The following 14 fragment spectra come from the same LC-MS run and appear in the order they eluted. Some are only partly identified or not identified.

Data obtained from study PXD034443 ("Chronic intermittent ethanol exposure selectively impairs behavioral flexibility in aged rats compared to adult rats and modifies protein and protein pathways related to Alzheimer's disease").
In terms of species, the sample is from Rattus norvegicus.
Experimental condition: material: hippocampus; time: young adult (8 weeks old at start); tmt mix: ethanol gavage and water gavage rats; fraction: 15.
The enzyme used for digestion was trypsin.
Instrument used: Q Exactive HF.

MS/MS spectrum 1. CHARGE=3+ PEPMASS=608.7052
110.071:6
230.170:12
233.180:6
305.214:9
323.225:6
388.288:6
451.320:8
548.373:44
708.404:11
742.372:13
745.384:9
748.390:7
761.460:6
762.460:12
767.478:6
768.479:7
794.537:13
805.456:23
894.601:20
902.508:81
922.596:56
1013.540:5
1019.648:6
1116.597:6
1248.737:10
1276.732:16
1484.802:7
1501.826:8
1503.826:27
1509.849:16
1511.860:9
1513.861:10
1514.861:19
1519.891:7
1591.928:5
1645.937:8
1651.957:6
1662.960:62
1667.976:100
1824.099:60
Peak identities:
| m/z | ion |
|---|---|
| 451.32 | y1 +K(+304.21) |
| 548.37 | y2 +P |
| 708.40 | y3 +C(+57.02) |
| 805.46 | y4 +P |
| 902.51 | y5 +P |
| 794.54 | b2 +(+304.21)-GK(+304.21) |
| 922.60 | b3 +Q |
| 1019.65 | b4 +P |
| 1276.73 | b6 +PC(+57.02) |
| 1013.54 | y6-NH3 |
| 894.60 | a3 |
| 1248.74 | a6 |
| 1824.10 | precursor |
| 305.21 | tag ion |
Peptide call: (+304.21)-GK(+304.21)QPPC(+57.02)PK(+304.21)
Certainty: high
Other possibilities: none close
PTMs: a TMTpro tag on the N-terminus, a TMTpro tag on K2, carbamidomethylation on C6 and a TMTpro tag on K8

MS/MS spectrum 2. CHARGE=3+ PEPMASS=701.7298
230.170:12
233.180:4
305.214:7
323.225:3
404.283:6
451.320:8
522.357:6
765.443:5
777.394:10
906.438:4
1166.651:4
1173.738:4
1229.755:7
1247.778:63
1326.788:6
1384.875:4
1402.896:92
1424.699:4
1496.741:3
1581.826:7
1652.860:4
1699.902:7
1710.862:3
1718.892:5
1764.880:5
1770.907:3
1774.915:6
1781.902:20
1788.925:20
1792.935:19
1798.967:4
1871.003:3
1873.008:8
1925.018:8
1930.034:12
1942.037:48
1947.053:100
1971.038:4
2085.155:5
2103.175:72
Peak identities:
| m/z | ion |
|---|---|
| 451.32 | y1 +K(+304.21) |
| 522.36 | y2 +A |
| 765.44 | y4 +NE |
| 1326.79 | y6 +EK(+304.21) |
| 1699.90 | y9 +EED |
| 404.28 | b1 +(+304.21)-V |
| 777.39 | b4 +EED |
| 906.44 | b5 +E |
| 1581.83 | b8 +K(+304.21)NE |
| 1652.86 | b9 +A |
| 2103.18 | precursor |
| 305.21 | tag ion |
Peptide call: (+304.21)-VEEDEK(+304.21)NEAK(+304.21)
Certainty: fairly high
Other possibilities: none close
PTMs: a TMTpro tag on the N-terminus, a TMTpro tag on K6 and a TMTpro tag on K10

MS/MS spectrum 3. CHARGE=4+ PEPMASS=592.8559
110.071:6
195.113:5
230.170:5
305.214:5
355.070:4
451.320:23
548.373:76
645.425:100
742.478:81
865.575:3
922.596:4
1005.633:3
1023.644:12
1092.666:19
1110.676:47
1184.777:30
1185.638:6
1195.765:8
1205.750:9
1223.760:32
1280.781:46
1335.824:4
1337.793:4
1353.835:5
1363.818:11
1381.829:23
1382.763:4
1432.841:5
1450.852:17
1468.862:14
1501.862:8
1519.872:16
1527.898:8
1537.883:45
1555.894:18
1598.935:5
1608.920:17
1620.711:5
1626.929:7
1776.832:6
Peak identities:
| m/z | ion |
|---|---|
| 451.32 | y1 +K(+304.21) |
| 548.37 | y2 +P |
| 645.43 | y3 +P |
| 742.48 | y4 +P |
| 865.58 | b3 +(+304.21)-K(+304.21)GA |
| 922.60 | b4 +G |
| 1023.64 | b5 +T |
| 1110.68 | b6 +S |
| 1223.76 | b7 +L |
| 1280.78 | b8 +G |
| 1381.83 | b9 +T |
| 1468.86 | b10 +S |
| 1555.89 | b11 +S |
| 1626.93 | b12 +A |
| 1005.63 | b5-H2O |
| 1092.67 | b6-H2O |
| 1205.75 | b7-H2O |
| 1363.82 | b9-H2O |
| 1450.85 | b10-H2O |
| 1537.88 | b11-H2O |
| 1608.92 | b12-H2O |
| 1195.77 | a7 |
| 1353.84 | a9 |
| 1527.90 | a11 |
| 1598.94 | a12 |
| 195.11 | int(PP) |
| 305.21 | tag ion |
Peptide call: (+304.21)-K(+304.21)GAGTSLGTSSAPPPK(+304.21)
Certainty: high
Other possibilities: none close
PTMs: a TMTpro tag on the N-terminus, a TMTpro tag on K1 and a TMTpro tag on K16

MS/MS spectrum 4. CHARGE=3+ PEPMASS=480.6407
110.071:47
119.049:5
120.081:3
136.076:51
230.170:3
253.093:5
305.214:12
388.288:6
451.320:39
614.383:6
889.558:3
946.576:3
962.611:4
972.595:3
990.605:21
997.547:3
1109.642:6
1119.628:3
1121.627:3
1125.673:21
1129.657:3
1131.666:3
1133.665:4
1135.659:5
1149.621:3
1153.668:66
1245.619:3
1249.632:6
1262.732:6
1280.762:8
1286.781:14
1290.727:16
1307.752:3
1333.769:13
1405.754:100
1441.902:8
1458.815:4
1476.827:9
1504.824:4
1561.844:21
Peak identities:
| m/z | ion |
|---|---|
| 451.32 | y1 +K(+304.21) |
| 305.21 | tag ion |
Peptide call: (+304.21)-SLQSVGLK(+304.21)
Certainty: low
Other possibilities: none close

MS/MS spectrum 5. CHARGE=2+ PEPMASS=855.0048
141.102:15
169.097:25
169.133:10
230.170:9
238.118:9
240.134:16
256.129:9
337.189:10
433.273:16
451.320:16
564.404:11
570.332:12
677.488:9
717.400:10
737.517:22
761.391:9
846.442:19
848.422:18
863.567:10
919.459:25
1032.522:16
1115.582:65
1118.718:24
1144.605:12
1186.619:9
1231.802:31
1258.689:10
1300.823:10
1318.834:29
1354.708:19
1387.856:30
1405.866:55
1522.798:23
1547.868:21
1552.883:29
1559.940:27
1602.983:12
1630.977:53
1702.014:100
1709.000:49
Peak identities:
| m/z | ion |
|---|---|
| 451.32 | y1 +K(+304.21) |
| 564.40 | y2 +L |
| 677.49 | y3 +L |
| 863.57 | y4 +W |
| 433.27 | b1 +(+304.21)-Q |
| 570.33 | b2 +H |
| 717.40 | b3 +F |
| 846.44 | b4 +E |
| 1032.52 | b5 +W |
| 1258.69 | b7 +LL |
| 1709.00 | precursor |
Peptide call: (+304.21)-QHFEWLLK(+304.21)
Certainty: fairly high
Other possibilities: none close
PTMs: a TMTpro tag on the N-terminus and a TMTpro tag on K8

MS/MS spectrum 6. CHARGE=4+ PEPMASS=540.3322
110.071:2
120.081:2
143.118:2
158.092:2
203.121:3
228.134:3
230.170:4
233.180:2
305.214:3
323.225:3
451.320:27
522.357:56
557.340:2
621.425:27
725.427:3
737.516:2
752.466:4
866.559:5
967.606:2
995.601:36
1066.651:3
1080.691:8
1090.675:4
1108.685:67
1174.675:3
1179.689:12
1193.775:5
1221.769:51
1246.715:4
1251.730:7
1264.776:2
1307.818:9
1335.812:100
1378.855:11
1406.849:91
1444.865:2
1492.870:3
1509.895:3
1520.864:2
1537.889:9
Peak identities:
| m/z | ion |
|---|---|
| 451.32 | y1 +K(+304.21) |
| 522.36 | y2 +A |
| 621.43 | y3 +V |
| 752.47 | y4 +M |
| 737.52 | b1 +(+304.21)-K(+304.21) |
| 866.56 | b2 +E |
| 995.60 | b3 +E |
| 1108.69 | b4 +L |
| 1221.77 | b5 +L |
| 1335.81 | b6 +N |
| 1406.85 | b7 +A |
| 1537.89 | b8 +M |
| 1090.68 | b4-H2O |
| 1520.86 | b8-NH3 |
| 967.61 | a3 |
| 1080.69 | a4 |
| 1193.78 | a5 |
| 1307.82 | a6 |
| 1378.86 | a7 |
| 1509.90 | a8 |
| 228.13 | int(LN) |
| 305.21 | tag ion |
Peptide call: (+304.21)-K(+304.21)EELLNAMVAK(+304.21)
Certainty: high
Other possibilities: none close
PTMs: a TMTpro tag on the N-terminus, a TMTpro tag on K1 and a TMTpro tag on K11

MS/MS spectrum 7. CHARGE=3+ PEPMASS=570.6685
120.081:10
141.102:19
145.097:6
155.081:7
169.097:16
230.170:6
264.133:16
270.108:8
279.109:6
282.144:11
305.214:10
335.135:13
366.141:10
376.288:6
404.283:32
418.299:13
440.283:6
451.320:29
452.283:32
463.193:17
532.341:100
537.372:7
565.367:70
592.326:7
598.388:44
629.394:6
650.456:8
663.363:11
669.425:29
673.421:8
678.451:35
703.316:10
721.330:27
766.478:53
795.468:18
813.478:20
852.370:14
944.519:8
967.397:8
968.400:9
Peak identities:
| m/z | ion |
|---|---|
| 451.32 | y1 +K(+304.21) |
| 598.39 | y2 +F |
| 669.43 | y3 +A |
| 766.48 | y4 +P |
| 404.28 | b1 +(+304.21)-V |
| 532.34 | b2 +Q |
| 629.39 | b3 +P |
| 813.48 | b5 +PS |
| 944.52 | b6 +M |
| 795.47 | b5-H2O |
| 376.29 | a1 |
| 141.10 | int(PA-CO) |
| 169.10 | int(PA) |
| 264.13 | int(PPS-H2O) |
| 282.14 | int(PPS) |
| 120.08 | Imm-F |
| 305.21 | tag ion |
Peptide call: (+304.21)-VQPPSMPAFK(+304.21)
Certainty: high
Other possibilities: none close
PTMs: a TMTpro tag on the N-terminus and a TMTpro tag on K10

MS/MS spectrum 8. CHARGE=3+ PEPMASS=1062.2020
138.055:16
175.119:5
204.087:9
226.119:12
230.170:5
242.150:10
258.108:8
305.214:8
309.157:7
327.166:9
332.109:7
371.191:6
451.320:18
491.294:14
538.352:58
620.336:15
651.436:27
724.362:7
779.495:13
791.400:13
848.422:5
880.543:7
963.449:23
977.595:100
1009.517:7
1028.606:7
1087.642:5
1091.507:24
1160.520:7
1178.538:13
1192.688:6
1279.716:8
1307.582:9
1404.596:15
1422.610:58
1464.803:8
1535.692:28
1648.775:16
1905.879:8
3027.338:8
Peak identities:
| m/z | ion |
|---|---|
| 451.32 | y1 +K(+304.21) |
| 538.35 | y2 +S |
| 651.44 | y3 +I |
| 779.50 | y4 +Q |
| 880.54 | y5 +T |
| 977.60 | y6 +P |
| 1192.69 | y8 +SQ |
| 1279.72 | y9 +S |
| 491.29 | b1 +(+304.21)-W |
| 620.34 | b2 +E |
| 791.40 | b4 +GN |
| 848.42 | b5 +G |
| 963.45 | b6 +D |
| 1091.51 | b7 +Q |
| 1178.54 | b8 +S |
| 1307.58 | b9 +E |
| 1422.61 | b10 +D |
| 1535.69 | b11 +I |
| 1648.78 | b12 +L |
| 1905.88 | b14 +QE |
| 1087.64 | y7-H2O |
| 1160.52 | b8-H2O |
| 1404.60 | b10-H2O |
| 226.12 | int(QP) |
| 242.15 | int(LQ) |
| 258.11 | int(QE) |
| 309.16 | int(QPT-H2O) |
| 327.17 | int(QPT) |
| 332.11 | int(SED) |
| 371.19 | int(LQE) |
| 305.21 | tag ion |
Peptide call: (+304.21)-WEGNGDQSEDILQESSQPTQISK(+304.21)
Certainty: high
Other possibilities: none close
PTMs: a TMTpro tag on the N-terminus and a TMTpro tag on K23

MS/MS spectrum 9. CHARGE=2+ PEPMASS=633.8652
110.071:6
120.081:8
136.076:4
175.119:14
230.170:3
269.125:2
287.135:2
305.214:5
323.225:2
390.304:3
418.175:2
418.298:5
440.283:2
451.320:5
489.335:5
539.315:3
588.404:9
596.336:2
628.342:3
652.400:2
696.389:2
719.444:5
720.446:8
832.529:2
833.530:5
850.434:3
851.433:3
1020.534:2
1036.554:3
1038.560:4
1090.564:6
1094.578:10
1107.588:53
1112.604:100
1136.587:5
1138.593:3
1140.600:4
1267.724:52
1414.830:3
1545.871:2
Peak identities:
| m/z | ion |
|---|---|
| 175.12 | y1 +R |
| 418.30 | b1 +(+304.21)-I |
| 489.34 | b2 +A |
| 588.40 | b3 +V |
| 719.44 | b4 +M |
| 832.53 | b5 +L |
| 287.14 | y2-NH3 |
| 418.18 | y3-NH3 |
| 390.30 | a1 |
| 305.21 | tag ion |
Peptide call: (+304.21)-IAVMLMER
Certainty: fairly high
Other possibilities: none close
PTMs: a TMTpro tag on the N-terminus

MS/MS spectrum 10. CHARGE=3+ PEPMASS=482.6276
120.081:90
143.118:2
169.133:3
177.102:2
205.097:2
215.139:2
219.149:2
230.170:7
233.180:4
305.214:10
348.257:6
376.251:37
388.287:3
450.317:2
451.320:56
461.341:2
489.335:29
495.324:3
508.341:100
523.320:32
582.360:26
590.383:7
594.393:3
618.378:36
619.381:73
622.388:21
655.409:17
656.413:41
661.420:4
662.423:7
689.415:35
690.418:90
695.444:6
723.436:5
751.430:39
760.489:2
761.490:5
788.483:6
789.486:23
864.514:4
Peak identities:
| m/z | ion |
|---|---|
| 451.32 | y1 +K(+304.21) |
| 582.36 | y2 +M |
| 695.44 | y3 +L |
| 376.25 | b1 +(+304.21)-A |
| 523.32 | b2 +F |
| 622.39 | b3 +V |
| 751.43 | b4 +E |
| 864.51 | b5 +L |
| 348.26 | a1 |
| 495.32 | a2 |
| 594.39 | a3 |
| 723.44 | precursor++ |
| 120.08 | Imm-F |
| 305.21 | tag ion |
Peptide call: (+304.21)-AFVELMK(+304.21)
Certainty: high
Other possibilities: none close
PTMs: a TMTpro tag on the N-terminus and a TMTpro tag on K7
Another precursor seems to contribute: (+304.21)-ALEAVFGK(+304.21) [z=3] - b2 489.34, y2 508.34, b3 618.38, y3 655.41, b4 689.42, b5 788.48

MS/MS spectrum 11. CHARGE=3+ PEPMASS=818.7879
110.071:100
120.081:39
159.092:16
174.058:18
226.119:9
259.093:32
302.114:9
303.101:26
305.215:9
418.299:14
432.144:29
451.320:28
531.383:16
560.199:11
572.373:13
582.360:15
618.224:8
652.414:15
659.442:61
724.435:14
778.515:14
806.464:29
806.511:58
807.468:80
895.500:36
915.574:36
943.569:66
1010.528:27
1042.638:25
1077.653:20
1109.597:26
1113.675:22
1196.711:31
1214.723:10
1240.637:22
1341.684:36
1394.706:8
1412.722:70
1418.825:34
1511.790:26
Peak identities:
| m/z | ion |
|---|---|
| 652.41 | y6 |
| 895.50 | y8 +NE |
| 1010.53 | y9 +D |
| 1109.60 | y10 +V |
| 1240.64 | y11 +M |
| 1341.68 | y12 +T |
| 1412.72 | y13 +A |
| 1511.79 | y14 +V |
| 418.30 | b1 +(+304.21)-L |
| 531.38 | b2 +L |
| 659.44 | b3 +Q |
| 806.51 | b4 +F |
| 943.57 | b5 +H |
| 1042.64 | b6 +V |
| 1113.68 | b7 +A |
| 1214.72 | b8 +T |
| 1394.71 | y13-H2O |
| 1196.71 | b8-H2O |
| 778.52 | a4 |
| 915.57 | a5 |
| 110.07 | Imm-H |
| 120.08 | Imm-F |
| 305.22 | tag ion |
Peptide call: (+304.21)-LLQFHVATMVDNELPGLPR
Certainty: high
Other possibilities: none close
PTMs: a TMTpro tag on the N-terminus

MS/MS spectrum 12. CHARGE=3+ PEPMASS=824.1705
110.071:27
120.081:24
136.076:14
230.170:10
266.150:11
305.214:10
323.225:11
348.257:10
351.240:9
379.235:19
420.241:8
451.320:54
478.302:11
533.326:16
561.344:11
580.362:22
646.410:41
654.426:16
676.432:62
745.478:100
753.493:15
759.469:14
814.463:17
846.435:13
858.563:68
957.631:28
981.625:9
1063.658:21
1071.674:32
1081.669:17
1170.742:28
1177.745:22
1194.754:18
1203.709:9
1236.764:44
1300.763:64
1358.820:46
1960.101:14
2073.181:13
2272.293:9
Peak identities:
| m/z | ion |
|---|---|
| 451.32 | y1 +K(+304.21) |
| 676.43 | y3 +PQ |
| 1203.71 | y8 |
| 1300.76 | y9 +P |
| 420.24 | b1 +(+304.21)-D |
| 533.33 | b2 +I |
| 646.41 | b3 +I |
| 745.48 | b4 +V |
| 858.56 | b5 +I |
| 957.63 | b6 +V |
| 1071.67 | b7 +N |
| 1170.74 | b8 +V |
| 759.47 | y4-CH4SO |
| 1236.76 | y9-CH4SO |
| 266.15 | int(PPA) |
| 379.24 | int(PPAI) |
| 478.30 | int(PPAIV) |
| 305.21 | tag ion |
Peptide call: (+304.21)-DIIVIVNVPPAIVM(+15.99)PQK(+304.21)
Certainty: high
Other possibilities: none close
PTMs: a TMTpro tag on the N-terminus, oxidation on M14 and a TMTpro tag on K17
Another precursor seems to contribute: (+304.21)-VLHVVQTLYPFSSVTEEELSFEK(+304.21) [z=4] - y2 580.36, b3 654.43, b4 753.49, y4 814.46, b7 1081.67, b8 1194.75

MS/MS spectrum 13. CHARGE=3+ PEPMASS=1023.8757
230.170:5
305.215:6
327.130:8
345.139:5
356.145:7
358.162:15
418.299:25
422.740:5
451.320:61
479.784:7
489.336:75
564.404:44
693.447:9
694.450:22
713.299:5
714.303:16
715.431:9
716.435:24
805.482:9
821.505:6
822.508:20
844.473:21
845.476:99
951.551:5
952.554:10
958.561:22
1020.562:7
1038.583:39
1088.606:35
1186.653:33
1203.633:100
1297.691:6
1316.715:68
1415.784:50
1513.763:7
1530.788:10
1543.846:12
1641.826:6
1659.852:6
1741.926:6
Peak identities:
| m/z | ion |
|---|---|
| 451.32 | y1 +K(+304.21) |
| 564.40 | y2 +L |
| 693.45 | y3 +E |
| 821.51 | y4 +Q |
| 418.30 | b1 +(+304.21)-L |
| 489.34 | b2 +A |
| 715.43 | b4 +PE |
| 844.47 | b5 +E |
| 1020.56 | y6-NH3 |
| 327.13 | int(NTE-H2O) |
| 345.14 | int(NTE) |
| 356.15 | int(PEE) |
| 358.16 | int(LED) |
| 713.30 | int(PEELED) |
| 305.22 | tag ion |
Peptide call: (+304.21)-LAPEELEDLVQNTEFSEQELK(+304.21)
Certainty: fairly high
Other possibilities: none close
PTMs: a TMTpro tag on the N-terminus and a TMTpro tag on K21

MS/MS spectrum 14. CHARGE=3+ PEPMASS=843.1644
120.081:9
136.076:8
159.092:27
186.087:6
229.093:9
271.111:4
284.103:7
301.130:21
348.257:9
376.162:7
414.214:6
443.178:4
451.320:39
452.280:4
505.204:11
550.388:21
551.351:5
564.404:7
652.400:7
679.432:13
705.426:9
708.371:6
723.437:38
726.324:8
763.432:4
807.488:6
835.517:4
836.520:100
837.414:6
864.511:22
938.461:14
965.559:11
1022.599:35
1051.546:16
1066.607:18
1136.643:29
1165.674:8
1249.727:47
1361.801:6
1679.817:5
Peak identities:
| m/z | ion |
|---|---|
| 451.32 | y1 +K(+304.21) |
| 550.39 | y2 +V |
| 679.43 | y3 +E |
| 807.49 | y4 +Q |
| 864.51 | y5 +G |
| 965.56 | y6 +T |
| 1066.61 | y7 +T |
| 1165.67 | y8 +V |
| 452.28 | b1 +(+304.21)-F |
| 551.35 | b2 +V |
| 652.40 | b3 +T |
| 723.44 | b4 +A |
| 836.52 | b5 +I |
| 1022.60 | b6 +W |
| 1136.64 | b7 +N |
| 1249.73 | b8 +L |
| 705.43 | b4-H2O |
| 186.09 | int(GQ) |
| 301.13 | int(WN) |
| 414.21 | int(IWN) |
| 120.08 | Imm-F |
| 159.09 | Imm-W |
Peptide call: (+304.21)-FVTAIWNLLVTTGQEVK(+304.21)
Certainty: high
Other possibilities: none close
PTMs: a TMTpro tag on the N-terminus and a TMTpro tag on K17